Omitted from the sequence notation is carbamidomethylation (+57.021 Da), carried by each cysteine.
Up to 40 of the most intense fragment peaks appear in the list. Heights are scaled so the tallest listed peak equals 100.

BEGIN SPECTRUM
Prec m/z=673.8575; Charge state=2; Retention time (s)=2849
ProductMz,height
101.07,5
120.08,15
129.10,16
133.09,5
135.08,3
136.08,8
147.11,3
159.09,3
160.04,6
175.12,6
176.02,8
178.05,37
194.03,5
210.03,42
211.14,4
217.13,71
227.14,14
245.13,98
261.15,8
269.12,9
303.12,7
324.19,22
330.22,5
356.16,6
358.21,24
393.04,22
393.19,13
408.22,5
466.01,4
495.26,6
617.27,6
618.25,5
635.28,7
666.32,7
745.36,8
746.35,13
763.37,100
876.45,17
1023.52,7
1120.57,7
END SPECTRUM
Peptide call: [Acetyl]-ALPFLPGNSFNK - 99%
Modified residues: acetylation on the N-terminus
Molecular formula: C64H95N15O17
Monoisotopic mass: 1345.7030 Da
Error: -1.9 ppm
Intensity explained: 45%
Bond coverage: 9 of 11
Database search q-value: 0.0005
Peak annotations: imm F at 120.08, y1-H2O at 129.10, y1 at 147.11, b2 at 227.14, y2 at 261.15, int. PGN at 269.12, b3 at 324.19, int. PGNS at 356.16, int. LPF at 358.21, y3 at 408.22, y4 at 495.26, int. PGNSFN at 617.27, y6 at 666.32, y7-H2O at 745.36, y7-NH3 at 746.35, y7 at 763.37, y8 at 876.45, y9 at 1023.52, y10 at 1120.57

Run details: Derived from Macrostomum lignano. Recorded for this sample: strain: DV1; material: adhesive footprints. Peptides were produced with trypsin as the protease. Fragmentation: HCD; instrument: Q Exactive.